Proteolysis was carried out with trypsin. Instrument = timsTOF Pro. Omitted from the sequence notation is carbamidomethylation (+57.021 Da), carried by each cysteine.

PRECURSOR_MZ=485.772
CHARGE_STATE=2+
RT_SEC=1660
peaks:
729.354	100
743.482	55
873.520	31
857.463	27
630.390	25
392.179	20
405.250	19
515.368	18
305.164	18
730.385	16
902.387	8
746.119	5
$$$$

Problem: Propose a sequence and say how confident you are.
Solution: LKYDIYR (prob. 0.98)

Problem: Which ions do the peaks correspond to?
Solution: 392.179 = internal YDI | 405.250 = b3+ | 729.354 = y5+ | 857.463 = y6+

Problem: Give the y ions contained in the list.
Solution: y5 and y6.

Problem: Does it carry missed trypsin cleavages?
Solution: Yes, 1; the enzyme did not cut after K2.

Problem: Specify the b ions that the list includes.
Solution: b3.

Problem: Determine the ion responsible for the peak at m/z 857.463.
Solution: At m/z 857.463 the ion is y6+, which denotes the last 6 residues (KYDIYR), charge 1+.